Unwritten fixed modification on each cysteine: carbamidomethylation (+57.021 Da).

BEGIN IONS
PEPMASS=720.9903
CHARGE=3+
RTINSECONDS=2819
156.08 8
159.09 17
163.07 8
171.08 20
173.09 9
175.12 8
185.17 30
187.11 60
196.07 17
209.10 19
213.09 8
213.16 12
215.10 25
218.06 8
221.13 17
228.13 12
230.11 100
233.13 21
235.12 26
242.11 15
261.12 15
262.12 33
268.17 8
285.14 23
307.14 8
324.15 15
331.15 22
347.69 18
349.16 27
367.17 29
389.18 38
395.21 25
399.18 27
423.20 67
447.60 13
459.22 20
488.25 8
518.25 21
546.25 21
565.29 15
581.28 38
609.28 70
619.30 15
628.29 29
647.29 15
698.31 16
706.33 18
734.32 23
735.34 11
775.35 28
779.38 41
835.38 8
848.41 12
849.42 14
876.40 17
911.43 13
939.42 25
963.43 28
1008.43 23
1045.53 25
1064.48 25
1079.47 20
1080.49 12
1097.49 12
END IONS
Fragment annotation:
| m/z | ion |
|---|---|
| 230.11 | y2+ +PN |
| 367.17 | y3+ +H |
| 628.29 | y5+ +NF |
| 775.35 | y6+ +F |
| 876.40 | y7+ +T |
| 963.43 | y8+ +S |
| 1064.48 | y9+ +T |
| 215.10 | b2+ +DV |
| 423.20 | b4+ +AH |
| 609.28 | b5+ +W |
| 779.38 | b7+ +LG |
| 939.42 | b8+ +C |
| 1097.49 | b10+ +SA |
| 213.09 | y2-NH3+ |
| 1008.43 | b9-H2O+ |
| 1079.47 | b10-H2O+ |
| 187.11 | a2+ |
| 395.21 | a4+ |
| 581.28 | a5+ |
| 911.43 | a8+ |
| 173.09 | int(AT) |
| 209.10 | int(AH) |
| 218.06 | int(GC) |
| 235.12 | int(HP) |
| 262.12 | int(FN) |
| 285.14 | int(FH) |
| 324.15 | int(HW) |
| 399.18 | int(NFH) |
| 546.25 | int(FNFH) |
| 159.09 | immonium W |
What it could be:
1. DVAHWLGCSATSTFNFHPN - 99%
Formula: C96H133N27O29S
Monoisotopic mass: 2159.9483 Da
Precursor error: +0.3 ppm
Share of listed intensity explained: 62%
Bond coverage: 12 of 18
Source protein: U5 small nuclear ribonucleoprotein 200 kDa helicase (SNRNP200, O75643)
Residues: 1499-1517
Protein's organism: Homo sapiens
Neutral mass: 2159.949 Da
Specificity: one end was not made by the enzyme
Order not shown by the fragments: D1-V2, A3-H4, L6-G7, S9-A10, N15-F16, P18-N19

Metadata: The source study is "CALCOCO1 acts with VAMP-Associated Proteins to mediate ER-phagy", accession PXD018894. The sample was sourced from Homo sapiens. The study asks which proteins interact with the autophagy receptor CALCOCO1 and how it mediates ER-phagy. EGFP-CALCOCO1 was immunoprecipitated from stably expressing HEK293 cells and bound proteins were identified by mass spectrometry, filtered against a GFP control pull-down. The peptides result from digestion with trypsin. Measured on Q Exactive (HCD).